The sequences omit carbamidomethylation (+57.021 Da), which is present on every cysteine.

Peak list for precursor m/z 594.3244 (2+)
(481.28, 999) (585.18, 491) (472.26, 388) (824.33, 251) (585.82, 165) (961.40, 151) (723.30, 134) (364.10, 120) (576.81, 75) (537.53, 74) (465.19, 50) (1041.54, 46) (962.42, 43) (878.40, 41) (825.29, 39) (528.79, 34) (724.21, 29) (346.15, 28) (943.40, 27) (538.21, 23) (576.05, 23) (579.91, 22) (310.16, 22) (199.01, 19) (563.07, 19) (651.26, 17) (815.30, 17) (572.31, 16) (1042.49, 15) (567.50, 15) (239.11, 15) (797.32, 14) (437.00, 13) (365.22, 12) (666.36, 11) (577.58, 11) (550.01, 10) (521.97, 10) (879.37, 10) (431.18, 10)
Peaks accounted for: 310.16 y2+, 723.30 y6+, 824.33 y7+, 961.40 y8+, 481.28 y8++, 538.21 y9++, 364.10 b3+, 465.19 b4+, 651.26 b6+, 878.40 b8+, 1041.54 b9+, 943.40 y8-H2O+, 472.26 y8-H2O++, 528.79 y9-H2O++, 346.15 b3-H2O+, 585.18 precursor-H2O++, 365.22 b3+ M+1, 724.21 y6+ M+1, 825.29 y7+ M+1, 879.37 b8+ M+1, 962.42 y8+ M+1, 1042.49 b9+ M+1
ID: ILHTGENLYK (confidence 50%); alternatively IIHTGENLYK (confidence 50%)
The sequence fits with Ile and with Leu.

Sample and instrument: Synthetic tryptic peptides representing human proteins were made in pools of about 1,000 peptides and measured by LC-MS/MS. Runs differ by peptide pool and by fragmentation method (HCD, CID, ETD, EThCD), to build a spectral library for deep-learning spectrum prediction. Experimental condition: run type: standard; material: synthetic tryptic peptide pool. Which instrument and fragmentation? Orbitrap Fusion ETD and CID. Expect fragment mass errors of up to 0.5 m/z. No biological sample was used; the peptides were synthesised.